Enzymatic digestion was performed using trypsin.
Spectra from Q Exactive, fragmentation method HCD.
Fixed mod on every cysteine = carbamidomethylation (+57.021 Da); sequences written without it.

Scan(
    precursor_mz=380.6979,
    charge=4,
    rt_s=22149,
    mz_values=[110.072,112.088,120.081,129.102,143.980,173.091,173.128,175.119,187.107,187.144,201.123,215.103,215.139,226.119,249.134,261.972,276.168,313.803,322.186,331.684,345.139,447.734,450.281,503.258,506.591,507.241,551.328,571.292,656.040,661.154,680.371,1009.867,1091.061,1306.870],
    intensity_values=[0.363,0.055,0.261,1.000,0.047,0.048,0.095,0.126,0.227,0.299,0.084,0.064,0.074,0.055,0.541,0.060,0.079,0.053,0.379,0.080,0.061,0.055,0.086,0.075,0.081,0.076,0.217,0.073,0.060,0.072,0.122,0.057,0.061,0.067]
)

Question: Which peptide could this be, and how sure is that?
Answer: KHMTQDVETKFR, probability 0.99

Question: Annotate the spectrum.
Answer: 110.072 imm(H) | 112.088 imm(R-NH3) | 120.081 imm(F) | 175.119 y1 | 187.107 DV-CO internal | 215.103 DV internal | 249.134 b2-NH3 | 276.168 y4^2 | 322.186 y2 | 331.684 y5-H2O^2 | 345.139 TQD internal | 447.734 y7^2 | 450.281 y3 | 551.328 y4 | 680.371 y5

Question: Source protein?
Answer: Tetraspanin (TRIADDRAFT_52140, B3RLV9, Trichoplax adhaerens), residues 101 to 112.

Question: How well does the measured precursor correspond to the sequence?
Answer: We calculate m/z 380.6976, so the error is +0.8 ppm.